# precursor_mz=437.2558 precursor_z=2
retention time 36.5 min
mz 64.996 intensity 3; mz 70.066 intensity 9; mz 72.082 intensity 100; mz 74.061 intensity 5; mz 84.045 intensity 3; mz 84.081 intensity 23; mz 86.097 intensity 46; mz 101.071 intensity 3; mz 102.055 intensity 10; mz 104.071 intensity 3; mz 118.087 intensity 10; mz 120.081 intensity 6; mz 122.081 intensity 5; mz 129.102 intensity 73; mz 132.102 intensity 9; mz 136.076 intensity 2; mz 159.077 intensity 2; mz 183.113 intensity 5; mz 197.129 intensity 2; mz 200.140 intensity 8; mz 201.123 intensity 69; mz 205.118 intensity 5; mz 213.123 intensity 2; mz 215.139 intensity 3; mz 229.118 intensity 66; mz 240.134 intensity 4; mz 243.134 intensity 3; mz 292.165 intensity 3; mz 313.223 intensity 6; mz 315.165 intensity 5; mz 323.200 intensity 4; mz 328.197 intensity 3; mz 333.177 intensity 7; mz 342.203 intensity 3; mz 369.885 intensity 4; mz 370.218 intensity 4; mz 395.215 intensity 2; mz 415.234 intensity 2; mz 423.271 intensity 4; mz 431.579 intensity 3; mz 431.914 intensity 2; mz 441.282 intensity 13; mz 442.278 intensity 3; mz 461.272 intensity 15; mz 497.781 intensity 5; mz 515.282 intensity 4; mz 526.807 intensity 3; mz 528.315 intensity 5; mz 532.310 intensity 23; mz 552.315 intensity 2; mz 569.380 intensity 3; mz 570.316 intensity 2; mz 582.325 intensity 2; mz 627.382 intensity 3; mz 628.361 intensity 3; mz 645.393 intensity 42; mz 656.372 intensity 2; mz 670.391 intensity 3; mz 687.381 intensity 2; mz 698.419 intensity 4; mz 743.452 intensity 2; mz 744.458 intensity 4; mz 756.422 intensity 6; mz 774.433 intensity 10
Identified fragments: 118.09 y1, 205.12 y2, 333.18 y3, 461.27 y4, 532.31 y5, 645.39 y6, 323.20 y6(2+), 774.43 y7, 229.12 b2, 342.20 b3, 756.42 b7, 315.17 y3-H2O, 515.28 y5-NH3, 627.38 y6-H2O, 628.36 y6-NH3, 201.12 a2, 200.14 internal-AK, 215.14 internal-EI-CO, 243.13 internal-EI, 313.22 internal-IAK, 328.20 internal-AKQ, 441.28 internal-IAKQ, 72.08 imm(V), 84.05 imm(E-H2O), 84.08 imm(K-NH3), 86.10 imm(L/I), 101.07 imm(Q), 102.06 imm(E)
Putative peptide: VEIAKQSV
Confidence: secure, 98%
Also possible: none
Modified residues: none; Elemental formula: C38H68N10O13; Monoisotopic mass: 872.4967 Da; Mass error: +0.4 ppm; Cleavages seen: 7 of 7; Source protein: S-phase kinase-associated protein 1 (SKP1, P63208); Residues: 18-25; Species: Homo sapiens; Observed mass: 872.497 Da; Order not fixed by the main ion series: none

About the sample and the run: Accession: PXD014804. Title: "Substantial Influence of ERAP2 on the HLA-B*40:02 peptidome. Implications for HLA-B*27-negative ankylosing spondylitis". Sample source (organism): Homo sapiens. The sample: strain: HMy2.C1R transfected with HLA-B*40:02; material: B lymphoblastoid cells; extract: HLA class I-bound peptides (W6/32 immunoaffinity, acid elution). Measurement was carried out with no protease digestion. Measured on Q Exactive (HCD).